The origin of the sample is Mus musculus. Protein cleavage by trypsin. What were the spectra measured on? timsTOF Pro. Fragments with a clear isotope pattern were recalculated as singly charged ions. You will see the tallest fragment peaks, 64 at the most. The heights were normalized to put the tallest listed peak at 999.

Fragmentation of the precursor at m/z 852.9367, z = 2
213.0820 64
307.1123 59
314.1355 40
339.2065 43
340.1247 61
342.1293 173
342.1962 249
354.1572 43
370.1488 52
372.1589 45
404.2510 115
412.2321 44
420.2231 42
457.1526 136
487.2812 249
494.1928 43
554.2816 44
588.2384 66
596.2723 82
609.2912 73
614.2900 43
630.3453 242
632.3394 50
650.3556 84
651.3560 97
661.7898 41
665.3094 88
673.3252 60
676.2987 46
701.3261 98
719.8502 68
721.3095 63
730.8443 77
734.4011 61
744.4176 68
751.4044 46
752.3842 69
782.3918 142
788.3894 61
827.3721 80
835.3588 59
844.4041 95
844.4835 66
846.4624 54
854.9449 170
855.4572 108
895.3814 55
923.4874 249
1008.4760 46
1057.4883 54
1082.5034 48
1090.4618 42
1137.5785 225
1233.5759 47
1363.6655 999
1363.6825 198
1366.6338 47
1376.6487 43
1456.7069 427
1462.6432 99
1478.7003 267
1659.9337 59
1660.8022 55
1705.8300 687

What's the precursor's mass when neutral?
1703.859 Da [(m/z − 1.00728) × 2].

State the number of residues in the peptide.
The peptide is 15 residues long.

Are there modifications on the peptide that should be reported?
No, none.

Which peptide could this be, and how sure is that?
LLDPEDVATTYPDKK
Probability correct: 99%

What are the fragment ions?
487.2812 y4; 650.3556 y5; 751.4044 y6; 923.4874 y8; 1137.5785 y10; 1363.6655 y12; 1478.7003 y13; 342.1962 b3; 782.3918 b7; 632.3394 y5-H2O; 673.3252 y12-H2O^2+; 730.8443 y13-H2O^2+; 665.3094 b6-H2O; 342.1293 internal-DPE; 457.1526 internal-DPED

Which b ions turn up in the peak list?
b3 and b7.

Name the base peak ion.
The peak at m/z 1363.6655 is assigned to y12, which represents the last 12 residues (PEDVATTYPDKK), charge 1+.

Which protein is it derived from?
Dystrophin (Dmd, P11531), residues 212 to 226.

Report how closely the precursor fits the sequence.
Theory gives m/z 852.9382; the error is then -1.7 ppm.